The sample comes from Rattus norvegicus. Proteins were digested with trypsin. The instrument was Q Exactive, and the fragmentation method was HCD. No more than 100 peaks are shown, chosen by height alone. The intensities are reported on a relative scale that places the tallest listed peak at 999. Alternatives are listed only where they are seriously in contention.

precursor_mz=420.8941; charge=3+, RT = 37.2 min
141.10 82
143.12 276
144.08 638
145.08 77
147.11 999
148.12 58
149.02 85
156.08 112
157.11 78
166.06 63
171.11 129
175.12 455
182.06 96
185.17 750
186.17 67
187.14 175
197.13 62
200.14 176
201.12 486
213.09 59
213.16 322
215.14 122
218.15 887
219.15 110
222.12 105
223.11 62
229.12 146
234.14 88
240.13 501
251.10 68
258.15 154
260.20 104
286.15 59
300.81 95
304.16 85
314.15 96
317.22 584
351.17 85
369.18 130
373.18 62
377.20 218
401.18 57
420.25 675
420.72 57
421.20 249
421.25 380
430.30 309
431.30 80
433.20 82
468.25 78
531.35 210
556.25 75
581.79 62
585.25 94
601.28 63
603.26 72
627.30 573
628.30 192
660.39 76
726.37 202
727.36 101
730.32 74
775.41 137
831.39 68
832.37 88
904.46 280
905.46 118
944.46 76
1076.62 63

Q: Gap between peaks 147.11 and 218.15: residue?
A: Delta = 71.04; match: alanine (A) (residue mass 71.04).

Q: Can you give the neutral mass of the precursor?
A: Neutral mass = 3 × (m/z − 1.00728) = 1259.660 Da.

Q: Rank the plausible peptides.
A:
- VEKEDETLVAK	firm, 99%

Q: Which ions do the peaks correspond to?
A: {"147.11": "y1", "148.12": "y1 isotope", "200.14": "y2-H2O", "201.12": "a2", "218.15": "y2", "219.15": "y2 isotope", "229.12": "b2", "317.22": "y3", "430.30": "y4", "431.30": "y4 isotope", "468.25": "b4-H2O", "531.35": "y5", "601.28": "b5", "660.39": "y6", "730.32": "b6", "775.41": "y7", "904.46": "y8", "905.46": "y8 isotope", "944.46": "b8"}

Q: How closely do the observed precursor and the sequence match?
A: Error in ppm: -0.3 (calculated m/z 420.8942).

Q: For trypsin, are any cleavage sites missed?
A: The sequence shows 1: after K3.